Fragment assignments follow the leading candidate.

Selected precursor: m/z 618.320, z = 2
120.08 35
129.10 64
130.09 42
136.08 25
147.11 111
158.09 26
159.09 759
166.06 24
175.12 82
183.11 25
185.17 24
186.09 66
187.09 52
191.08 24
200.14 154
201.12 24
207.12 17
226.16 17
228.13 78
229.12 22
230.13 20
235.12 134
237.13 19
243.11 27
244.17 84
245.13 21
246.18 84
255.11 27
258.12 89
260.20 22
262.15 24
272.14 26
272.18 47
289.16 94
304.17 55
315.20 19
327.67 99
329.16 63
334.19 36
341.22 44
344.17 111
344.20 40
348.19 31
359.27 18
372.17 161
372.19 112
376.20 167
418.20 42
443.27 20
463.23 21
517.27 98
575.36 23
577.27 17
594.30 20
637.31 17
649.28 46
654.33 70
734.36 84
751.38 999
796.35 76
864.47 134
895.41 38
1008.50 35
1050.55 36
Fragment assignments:
175.12,y1 +R
289.16,y2 +N
418.20,y3 +E
517.27,y4 +V
654.33,y5 +H
327.67,y5++
751.38,y6 +P
376.20,y6++
864.47,y7 +I
1050.55,y8 +W
186.09,b2 +[+43.0058]-AA
372.17,b3 +W
272.14,y2-NH3
637.31,y5-NH3
734.36,y6-NH3
158.09,a2
344.17,a3
201.12,internal-VE-CO
207.12,internal-PH-CO
229.12,internal-VE
230.13,internal-AW-CO
235.12,internal-PH
237.13,internal-HV
258.12,internal-AW
334.19,internal-PHV
463.23,internal-PHVE
577.27,internal-PHVEN
159.09,Imm-W
Best hit: [+43.0058]-AAWIPHVENR (99%)
Modified residues: carbamylation on the N-terminus | Formula: C55H82N18O15 | Monoisotopic mass: 1234.6207 Da | Source protein: Secretogranin-2 (SCG2, P13521) | Species: Homo sapiens | Stretches of unproven order: A1-A2

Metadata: Source species: Homo sapiens. Experimental condition: clinical group: histologically normal; time: fetal; material: brain; extract: basic reversed-phase peptide fractionation; method: basic reversed-phase fractionation, LTQ Orbitrap Elite; fraction: 11. Digestion enzyme: trypsin. The method of fragmentation was HCD.